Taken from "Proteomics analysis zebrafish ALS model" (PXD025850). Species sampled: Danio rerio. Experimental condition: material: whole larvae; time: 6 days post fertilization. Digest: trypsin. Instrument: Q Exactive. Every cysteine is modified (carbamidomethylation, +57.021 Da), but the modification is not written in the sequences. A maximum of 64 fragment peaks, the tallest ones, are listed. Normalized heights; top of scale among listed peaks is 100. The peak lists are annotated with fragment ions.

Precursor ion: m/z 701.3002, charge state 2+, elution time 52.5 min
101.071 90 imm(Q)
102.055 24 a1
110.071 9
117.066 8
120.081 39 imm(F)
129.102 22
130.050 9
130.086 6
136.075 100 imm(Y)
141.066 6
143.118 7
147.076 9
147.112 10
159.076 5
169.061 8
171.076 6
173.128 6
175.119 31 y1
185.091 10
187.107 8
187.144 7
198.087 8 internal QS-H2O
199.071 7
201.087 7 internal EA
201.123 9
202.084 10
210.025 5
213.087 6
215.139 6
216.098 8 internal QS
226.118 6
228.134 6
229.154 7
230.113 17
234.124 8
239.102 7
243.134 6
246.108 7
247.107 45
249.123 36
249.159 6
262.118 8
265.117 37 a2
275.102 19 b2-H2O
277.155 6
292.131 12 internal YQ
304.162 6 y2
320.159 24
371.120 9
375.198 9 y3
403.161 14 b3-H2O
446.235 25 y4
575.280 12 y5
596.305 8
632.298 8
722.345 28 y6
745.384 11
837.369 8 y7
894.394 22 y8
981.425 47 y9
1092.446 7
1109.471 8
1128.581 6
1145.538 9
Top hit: EYQSGDFEAAER
Conf.: near certain
Modified residues: none; Calculated monoisotopic mass: 1400.5844 Da; Mass error: +1.0 ppm; Explained intensity: 56%; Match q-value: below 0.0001; From protein: UDP-N-acetylglucosamine--peptide N-acetylglucosaminyltransferase 110 kDa subunit (ogt.1, Q5GA13); Location: 31-42; Neutral mass: 1400.586 Da